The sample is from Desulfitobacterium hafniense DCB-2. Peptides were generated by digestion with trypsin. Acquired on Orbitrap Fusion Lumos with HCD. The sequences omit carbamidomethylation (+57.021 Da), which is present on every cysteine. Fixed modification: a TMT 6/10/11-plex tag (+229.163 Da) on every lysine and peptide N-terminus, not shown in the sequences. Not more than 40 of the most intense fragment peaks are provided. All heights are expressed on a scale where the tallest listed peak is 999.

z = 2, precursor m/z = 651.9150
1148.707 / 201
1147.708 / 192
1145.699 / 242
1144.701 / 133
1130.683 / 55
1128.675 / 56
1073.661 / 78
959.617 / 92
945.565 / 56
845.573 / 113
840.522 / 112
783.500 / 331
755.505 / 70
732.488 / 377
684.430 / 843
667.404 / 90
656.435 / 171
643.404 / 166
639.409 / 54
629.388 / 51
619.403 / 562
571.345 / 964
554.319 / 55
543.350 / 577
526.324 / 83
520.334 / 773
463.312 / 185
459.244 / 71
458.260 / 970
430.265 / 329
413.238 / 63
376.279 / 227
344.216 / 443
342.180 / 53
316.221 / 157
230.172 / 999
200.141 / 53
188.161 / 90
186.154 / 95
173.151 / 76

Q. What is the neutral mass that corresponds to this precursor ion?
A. 1301.815 Da, obtained as 2 × (m/z − 1.00728).

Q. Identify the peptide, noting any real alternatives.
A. NNLLVGSK
Conf.: 0.99

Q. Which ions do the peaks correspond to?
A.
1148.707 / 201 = none
1147.708 / 192 = none
1145.699 / 242 = none
1144.701 / 133 = none
1130.683 / 55 = none
1128.675 / 56 = none
1073.661 / 78 = none
959.617 / 92 = y7
945.565 / 56 = none
845.573 / 113 = y6
840.522 / 112 = b6
783.500 / 331 = b5
755.505 / 70 = a5
732.488 / 377 = y5
684.430 / 843 = b4
667.404 / 90 = b4-NH3
656.435 / 171 = a4
643.404 / 166 = prec-NH3++
639.409 / 54 = none
629.388 / 51 = none
619.403 / 562 = y4
571.345 / 964 = b3
554.319 / 55 = b3-NH3
543.350 / 577 = a3
526.324 / 83 = none
520.334 / 773 = y3
463.312 / 185 = y2
459.244 / 71 = none
458.260 / 970 = b2
430.265 / 329 = a2
413.238 / 63 = none
376.279 / 227 = y1
344.216 / 443 = b1
342.180 / 53 = none
316.221 / 157 = a1
230.172 / 999 = whole tag
200.141 / 53 = none
188.161 / 90 = none
186.154 / 95 = none
173.151 / 76 = none

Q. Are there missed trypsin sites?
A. Zero.

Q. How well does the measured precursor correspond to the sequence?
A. m/z calculated: 651.9109. Resulting error: +6.3 ppm.

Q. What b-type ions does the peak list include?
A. b1, b2, b3, b4, b5 and b6.

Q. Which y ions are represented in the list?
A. y1, y2, y3, y4, y5, y6 and y7.